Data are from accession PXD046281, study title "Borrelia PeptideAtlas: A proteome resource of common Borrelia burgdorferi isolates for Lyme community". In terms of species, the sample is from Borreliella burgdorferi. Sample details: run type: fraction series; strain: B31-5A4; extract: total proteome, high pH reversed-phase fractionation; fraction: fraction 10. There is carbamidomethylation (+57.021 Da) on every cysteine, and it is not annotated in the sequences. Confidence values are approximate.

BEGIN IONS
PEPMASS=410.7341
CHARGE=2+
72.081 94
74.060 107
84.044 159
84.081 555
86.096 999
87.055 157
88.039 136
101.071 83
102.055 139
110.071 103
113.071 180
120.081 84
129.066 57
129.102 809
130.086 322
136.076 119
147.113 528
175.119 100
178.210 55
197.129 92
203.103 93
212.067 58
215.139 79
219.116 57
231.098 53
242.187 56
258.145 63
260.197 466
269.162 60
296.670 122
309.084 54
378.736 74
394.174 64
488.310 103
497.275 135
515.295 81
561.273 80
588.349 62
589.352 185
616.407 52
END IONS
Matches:
- AFNIN(+0.98)IK (very high)
Chemical formula: C38H61N9O11; Precursor mass error: +5.6 ppm; Share of listed intensity explained: 61%; Measured neutral mass: 819.454 Da; Order not fixed by the main ion series: A1-F2, I4-N5
Explained peaks:
y(1): 147.113
y(2): 260.197
y(4): 488.310
b(2): 219.116
b(5): 561.273
y(1)-H2O: 129.102
y(1)-NH3: 130.086
y(2)-H2O: 242.187
imm. K-NH3: 84.081
imm. L/I: 86.096
imm. N: 87.055
imm. F: 120.081